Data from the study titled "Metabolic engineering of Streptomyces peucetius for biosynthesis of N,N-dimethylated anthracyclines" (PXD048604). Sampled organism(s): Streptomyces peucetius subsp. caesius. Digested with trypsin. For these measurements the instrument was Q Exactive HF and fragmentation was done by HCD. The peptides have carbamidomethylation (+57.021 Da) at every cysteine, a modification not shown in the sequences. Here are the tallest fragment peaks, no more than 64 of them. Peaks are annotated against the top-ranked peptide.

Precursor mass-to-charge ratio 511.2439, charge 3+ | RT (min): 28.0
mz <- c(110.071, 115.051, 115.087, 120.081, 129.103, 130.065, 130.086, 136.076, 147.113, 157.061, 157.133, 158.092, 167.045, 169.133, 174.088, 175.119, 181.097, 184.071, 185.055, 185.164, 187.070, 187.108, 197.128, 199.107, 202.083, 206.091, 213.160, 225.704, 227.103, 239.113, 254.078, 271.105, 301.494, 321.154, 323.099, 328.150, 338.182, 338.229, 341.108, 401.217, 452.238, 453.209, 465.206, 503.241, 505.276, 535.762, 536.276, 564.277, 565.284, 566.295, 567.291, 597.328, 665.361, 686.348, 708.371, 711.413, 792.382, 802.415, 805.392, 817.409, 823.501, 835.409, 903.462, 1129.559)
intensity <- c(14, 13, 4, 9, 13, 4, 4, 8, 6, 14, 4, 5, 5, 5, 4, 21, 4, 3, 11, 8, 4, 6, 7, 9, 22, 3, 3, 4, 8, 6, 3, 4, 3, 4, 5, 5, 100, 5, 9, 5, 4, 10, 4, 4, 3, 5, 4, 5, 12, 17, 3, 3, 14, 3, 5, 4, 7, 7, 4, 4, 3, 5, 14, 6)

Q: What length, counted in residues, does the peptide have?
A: It has 13 residues.

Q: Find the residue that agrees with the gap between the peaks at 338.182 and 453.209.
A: The gap amounts to 115.027; the matching residue is aspartate (D) at residue mass 115.027.

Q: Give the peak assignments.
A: 175.12 = y(1), 338.18 = y(2), 453.21 = y(3), 566.30 = y(4), 665.36 = y(5), 802.42 = y(6), 903.46 = y(7), 452.24 = y(7)(2+), 1129.56 = y(9), 565.28 = y(9)(2+), 202.08 = b(2), 158.09 = y(1)-17, 321.15 = y(2)-17, 184.07 = b(2)-18, 185.06 = b(2)-17, 271.11 = b(3)-18, 174.09 = a(2), 185.16 = VI-28 internal, 199.11 = PE-28 internal, 213.16 = VI internal, 227.10 = PE internal, 239.11 = TH internal, 328.15 = PET internal, 465.21 = PETH internal, 564.28 = PETHV internal, 110.07 = imm H, 136.08 = imm Y

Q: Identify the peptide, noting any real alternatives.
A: SNSNPETHVIDYR, probability 0.99

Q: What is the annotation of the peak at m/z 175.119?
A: m/z 175.119 is y(1): the last residue (R), charge 1+.